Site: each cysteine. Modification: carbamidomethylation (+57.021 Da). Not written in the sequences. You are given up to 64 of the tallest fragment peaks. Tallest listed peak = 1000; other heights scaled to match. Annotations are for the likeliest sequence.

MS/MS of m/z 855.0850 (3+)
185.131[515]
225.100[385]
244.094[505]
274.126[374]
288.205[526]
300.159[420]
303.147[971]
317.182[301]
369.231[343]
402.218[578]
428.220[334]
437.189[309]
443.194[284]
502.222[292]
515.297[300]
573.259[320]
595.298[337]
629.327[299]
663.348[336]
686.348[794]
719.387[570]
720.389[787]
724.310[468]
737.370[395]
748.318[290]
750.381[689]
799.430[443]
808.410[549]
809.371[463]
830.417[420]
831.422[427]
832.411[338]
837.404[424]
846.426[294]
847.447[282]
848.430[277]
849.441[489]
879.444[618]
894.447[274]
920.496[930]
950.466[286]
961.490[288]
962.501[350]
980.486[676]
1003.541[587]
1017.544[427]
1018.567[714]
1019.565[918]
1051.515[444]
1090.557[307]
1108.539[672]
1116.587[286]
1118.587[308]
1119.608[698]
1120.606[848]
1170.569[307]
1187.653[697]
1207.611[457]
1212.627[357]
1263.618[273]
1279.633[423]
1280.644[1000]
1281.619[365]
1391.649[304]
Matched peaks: y2 288.205 | y5 629.327 | y6 686.348 | y7 799.430 | y9 1003.541 | y10 1116.587 | b2 225.100 | b6 748.318 | b7++ 443.194 | b12++ 724.310 | b14++ 809.371 | y15-NH3++ 831.422
Potential peptides: {"SHDFNFHINYGDLGFLGPEDLR": "90%"}
PTMs: none
Elemental formula: C117H163N31O35
Monoisotopic mass: 2562.1928 Da
Mass error: +15.7 ppm
Intensity explained: 18%
Bond coverage: 10 of 21
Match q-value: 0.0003
Protein's organism: Homo sapiens
Observed mass: 2562.233 Da
Order not fixed by the main ion series: S1-H2, D3-F6, I8-D12, P18-D20, L21-R22

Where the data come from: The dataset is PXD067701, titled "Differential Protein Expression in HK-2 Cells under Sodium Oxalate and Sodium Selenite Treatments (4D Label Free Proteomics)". The sample was prepared from Homo sapiens. The protein sample was treated with trypsin for digestion. The peptide ions were fragmented by HCD; the mass spectrometer was Q Exactive.